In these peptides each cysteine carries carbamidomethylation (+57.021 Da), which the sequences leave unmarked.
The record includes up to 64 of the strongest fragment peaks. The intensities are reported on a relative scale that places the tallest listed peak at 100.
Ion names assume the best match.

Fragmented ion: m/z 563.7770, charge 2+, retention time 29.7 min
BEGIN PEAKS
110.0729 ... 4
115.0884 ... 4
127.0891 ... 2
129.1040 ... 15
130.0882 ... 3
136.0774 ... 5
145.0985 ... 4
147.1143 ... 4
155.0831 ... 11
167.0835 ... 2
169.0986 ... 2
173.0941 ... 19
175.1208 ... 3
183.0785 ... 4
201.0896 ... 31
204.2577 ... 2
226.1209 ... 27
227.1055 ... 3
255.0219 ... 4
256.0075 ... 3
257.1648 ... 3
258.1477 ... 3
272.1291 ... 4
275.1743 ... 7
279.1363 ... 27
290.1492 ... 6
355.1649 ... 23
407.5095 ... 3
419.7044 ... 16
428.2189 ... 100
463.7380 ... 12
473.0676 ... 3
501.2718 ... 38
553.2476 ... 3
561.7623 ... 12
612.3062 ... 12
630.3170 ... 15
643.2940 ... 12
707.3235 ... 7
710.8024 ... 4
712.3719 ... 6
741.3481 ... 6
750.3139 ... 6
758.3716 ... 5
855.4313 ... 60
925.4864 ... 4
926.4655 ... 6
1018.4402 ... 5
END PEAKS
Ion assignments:
ion	m/z
y1 +K	147.1143
y2 +Q	275.1743
y4 +PE	501.2718
y5 +E	630.3170
y6 +Q	758.3716
y7 +P	855.4313
y7^2+	428.2189
y8 +A	926.4655
y8^2+	463.7380
b2 +EA	201.0896
b3 +A	272.1291
y1-18	129.1040
y1-17	130.0882
y2-18	257.1648
y2-17	258.1477
y5-18	612.3062
y6-17	741.3481
y7-17^2+	419.7044
b2-18	183.0785
a2	173.0941
int. AP	169.0986
int. PQ	226.1209
int. EP	227.1055
int. PQE	355.1649
Shortlist: {"EAAPQEPEQK": "high"}
Modifications: none
Formula: C47H75N13O19
Monoisotopic mass: 1125.5302 Da
Precursor error: +8.2 ppm
Explained intensity: 75%
Bond coverage: 7 of 9
Precursor neutral mass: 1125.539 Da
Order not shown by the fragments: E1-A2, P7-E8

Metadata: Species sampled: Homo sapiens. Which fragmentation method? HCD.